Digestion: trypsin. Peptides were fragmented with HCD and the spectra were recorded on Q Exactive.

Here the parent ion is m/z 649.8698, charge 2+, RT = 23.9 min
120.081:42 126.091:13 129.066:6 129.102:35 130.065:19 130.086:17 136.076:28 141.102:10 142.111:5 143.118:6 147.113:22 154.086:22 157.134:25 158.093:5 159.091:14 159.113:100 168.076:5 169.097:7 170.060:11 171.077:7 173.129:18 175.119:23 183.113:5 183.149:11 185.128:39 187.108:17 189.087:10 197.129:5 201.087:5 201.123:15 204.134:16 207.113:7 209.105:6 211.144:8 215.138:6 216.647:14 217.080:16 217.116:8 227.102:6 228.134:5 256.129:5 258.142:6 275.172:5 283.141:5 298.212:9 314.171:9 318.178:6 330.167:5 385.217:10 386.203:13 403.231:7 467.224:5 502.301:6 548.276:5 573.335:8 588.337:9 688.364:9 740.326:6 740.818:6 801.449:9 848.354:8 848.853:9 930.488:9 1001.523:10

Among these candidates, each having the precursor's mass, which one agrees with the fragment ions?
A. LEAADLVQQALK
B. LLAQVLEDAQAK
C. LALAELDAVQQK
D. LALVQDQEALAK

Final answer: C, LALAELDAVQQK. Count the b and y ions that match: 2 for A, 3 for B, 11 for C and 4 for D.

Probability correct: 99%
Fragment annotation: 185.128 [b2], 129.102 [y1-H2O], 157.134 [a2], 147.113 [y1], 130.086 [y1-NH3], 386.203 [y3-NH3], 1001.523 [y9], 385.217 [y3-H2O], 801.449 [y7], 688.364 [y6], 930.488 [y8], 314.171 [internal-LAE], 298.212 [b3], 573.335 [y5], 403.231 [y3], 502.301 [y4], 258.142 [y2-NH3], 275.172 [y2]